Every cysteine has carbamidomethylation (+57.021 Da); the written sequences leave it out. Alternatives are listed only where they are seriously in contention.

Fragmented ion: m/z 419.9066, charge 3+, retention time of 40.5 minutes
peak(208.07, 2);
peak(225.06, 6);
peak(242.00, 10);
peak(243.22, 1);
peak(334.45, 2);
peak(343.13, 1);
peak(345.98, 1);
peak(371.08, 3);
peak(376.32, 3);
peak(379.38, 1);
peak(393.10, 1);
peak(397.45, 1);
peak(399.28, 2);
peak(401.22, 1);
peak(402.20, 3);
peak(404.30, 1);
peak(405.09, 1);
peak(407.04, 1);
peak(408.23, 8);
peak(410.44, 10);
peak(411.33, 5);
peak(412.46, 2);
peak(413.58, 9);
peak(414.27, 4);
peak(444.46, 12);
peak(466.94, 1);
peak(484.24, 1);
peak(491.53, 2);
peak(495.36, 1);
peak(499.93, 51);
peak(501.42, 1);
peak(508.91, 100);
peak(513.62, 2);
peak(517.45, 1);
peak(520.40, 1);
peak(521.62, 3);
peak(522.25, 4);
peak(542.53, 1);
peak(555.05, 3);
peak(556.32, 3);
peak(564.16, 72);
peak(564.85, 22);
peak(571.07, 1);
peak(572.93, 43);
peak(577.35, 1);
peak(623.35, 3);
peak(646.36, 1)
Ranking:
- IQELQEKLEK	good
PTMs: none; Theoretical neutral mass: 1256.6976 Da; Precursor error: +0.3 ppm
What each peak is:
ion	m/z
y7(2+)	444.46
y8(2+) +E	508.91
y9(2+) +Q	572.93
b2 +IQ	242.00
b9(2+)	556.32
y8-H2O(2+)	499.93
b2-NH3	225.06

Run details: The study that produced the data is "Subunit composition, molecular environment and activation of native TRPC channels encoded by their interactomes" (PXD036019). Species listed for the study: Mus musculus and Rattus norvegicus. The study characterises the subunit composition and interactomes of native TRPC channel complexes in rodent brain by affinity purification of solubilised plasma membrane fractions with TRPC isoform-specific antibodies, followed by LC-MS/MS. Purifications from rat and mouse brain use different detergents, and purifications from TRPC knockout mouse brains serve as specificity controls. The sample: material: brain plasma membrane-enriched fraction; extract: solubilised in ComplexioLyte CL-91. Proteins were digested with trypsin. Fragment m/z values are accurate only to about 0.5.